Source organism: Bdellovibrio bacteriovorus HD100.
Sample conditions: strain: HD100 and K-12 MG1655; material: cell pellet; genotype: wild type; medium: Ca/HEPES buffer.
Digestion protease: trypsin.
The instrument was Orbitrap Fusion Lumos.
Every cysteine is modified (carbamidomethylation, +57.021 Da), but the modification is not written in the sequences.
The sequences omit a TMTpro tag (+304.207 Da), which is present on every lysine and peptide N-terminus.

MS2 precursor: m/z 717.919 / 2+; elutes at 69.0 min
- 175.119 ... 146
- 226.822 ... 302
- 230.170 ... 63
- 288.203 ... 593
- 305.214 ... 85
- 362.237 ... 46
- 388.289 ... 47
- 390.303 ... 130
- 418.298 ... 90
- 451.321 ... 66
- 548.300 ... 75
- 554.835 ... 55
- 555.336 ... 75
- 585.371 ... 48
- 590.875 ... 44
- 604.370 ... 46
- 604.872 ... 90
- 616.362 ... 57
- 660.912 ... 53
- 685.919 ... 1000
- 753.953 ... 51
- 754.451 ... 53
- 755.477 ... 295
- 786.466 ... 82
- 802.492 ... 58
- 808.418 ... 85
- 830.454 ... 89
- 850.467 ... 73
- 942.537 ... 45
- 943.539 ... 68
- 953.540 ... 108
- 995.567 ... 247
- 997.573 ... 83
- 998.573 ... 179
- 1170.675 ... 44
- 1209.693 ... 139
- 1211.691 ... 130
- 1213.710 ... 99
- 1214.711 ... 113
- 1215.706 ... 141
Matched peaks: 175.119 = y1, 288.203 = y2, 305.214 = cleaved tag, 390.303 = a1, 418.298 = b1, 585.371 = y5, 616.362 = b3-CH4SO, 685.919 = prec-CH4SO²⁺, 755.477 = y7, 786.466 = b5-CH4SO, 850.467 = b5, 953.540 = y9-CH4SO
Rank 1: IM[+15.9949]DGLPVTIR (prob. 0.99)
PTMs: oxidation on M2
Formula: C57[13C]7H112N14[15N]2O18S
Calculated mass: 1433.8237 Da
Bond coverage: 5 of 9
Taxon: Bdellovibrio bacteriovorus
Observed mass: 1433.823 Da
Residues whose order the peaks leave open: M2-D3, G4-L5, P6-T8